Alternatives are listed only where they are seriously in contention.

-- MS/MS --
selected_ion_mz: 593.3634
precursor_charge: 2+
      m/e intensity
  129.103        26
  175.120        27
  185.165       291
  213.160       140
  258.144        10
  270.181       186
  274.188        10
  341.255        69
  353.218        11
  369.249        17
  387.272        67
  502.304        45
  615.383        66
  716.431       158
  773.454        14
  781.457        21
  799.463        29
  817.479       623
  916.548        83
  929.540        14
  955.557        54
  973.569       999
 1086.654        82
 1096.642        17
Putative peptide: VLGVTTLDIVR
Confidence: 0.99
Close rivals: none found
Modifications: none; Monoisotopic mass: 1184.7129 Da; Share of listed intensity explained: 97%; Backbone bonds with an ion: 10 of 10; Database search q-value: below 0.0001; Measured neutral mass: 1184.712 Da; Residues whose order the peaks leave open: none
Fragment ions:
175.120 → y1
274.188 → y2
387.272 → y3
502.304 → y4
615.383 → y5
716.431 → y6
817.479 → y7
916.548 → y8
973.569 → y9
1086.654 → y10
213.160 → b2
270.181 → b3
369.249 → b4
799.463 → b8
955.557 → y9-H2O
185.165 → a2
341.255 → a4
258.144 → internal-GVT

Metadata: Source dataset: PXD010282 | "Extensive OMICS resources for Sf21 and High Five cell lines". Species in the dataset: Spodoptera frugiperda and Trichoplusia ni. The sample: strain: High Five; material: cells; extract: tryptic peptides, high pH reversed-phase prefractionated; method: MaxQuant Andromeda peak list, HCD FTMS. enzyme=trypsin. Fragment m/z values are singly charged equivalents where a charge could be assigned, and as recorded otherwise.